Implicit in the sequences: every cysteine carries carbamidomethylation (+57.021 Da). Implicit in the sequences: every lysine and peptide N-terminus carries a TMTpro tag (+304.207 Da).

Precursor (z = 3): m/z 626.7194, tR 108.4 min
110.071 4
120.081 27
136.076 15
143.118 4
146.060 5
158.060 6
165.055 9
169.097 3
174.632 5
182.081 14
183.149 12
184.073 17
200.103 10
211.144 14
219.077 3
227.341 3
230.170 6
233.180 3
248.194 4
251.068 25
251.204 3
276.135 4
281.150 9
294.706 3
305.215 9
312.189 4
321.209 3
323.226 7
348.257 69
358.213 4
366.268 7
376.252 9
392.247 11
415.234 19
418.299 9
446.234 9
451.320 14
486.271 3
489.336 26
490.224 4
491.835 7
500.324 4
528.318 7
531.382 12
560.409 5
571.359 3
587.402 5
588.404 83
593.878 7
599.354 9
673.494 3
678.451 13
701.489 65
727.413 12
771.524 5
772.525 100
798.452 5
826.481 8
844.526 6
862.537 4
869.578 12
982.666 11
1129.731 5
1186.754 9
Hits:
1) ALVIAPLFGIAQVVY (99%)
Chemical formula: C86[13C]7H149N17[15N]2O21
Theoretical neutral mass: 1877.1351 Da
Mass error: +0.7 ppm
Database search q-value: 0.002
Protein match: Mitochondrial glutamate carrier 1 (Slc25a22, A0A0G2K5L2)
Residues: 292-306
Organism: Rattus norvegicus
Neutral mass: 1877.136 Da
Cleavage: one end was not made by the enzyme
What each peak is: imm F at 120.081, imm Y at 136.076, internal-AP at 169.097, y1 at 182.081, internal-PL-CO at 183.149, internal-AQ at 200.103, internal-PL at 211.144, y2 at 281.150, cleaved tag at 305.215, a1 at 348.257, internal-PLF at 358.213, b1 at 376.252, internal-PLFG at 415.234, b2 at 489.336, internal-PLFGI at 528.318, a3 at 560.409, b3 at 588.404, internal-PLFGIA at 599.354, a4 at 673.494, b4 at 701.489, b5 at 772.525, b6 at 869.578, b7 at 982.666, b8 at 1129.731, b9 at 1186.754

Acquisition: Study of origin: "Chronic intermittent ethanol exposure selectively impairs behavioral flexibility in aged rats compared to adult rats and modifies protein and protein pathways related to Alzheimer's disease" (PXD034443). The sample comes from Rattus norvegicus. Sample details: material: hippocampus; time: aged (70 weeks old at start); tmt mix: ethanol gavage and water gavage rats; fraction: 7. The digesting enzyme was trypsin. MS used: Q Exactive HF.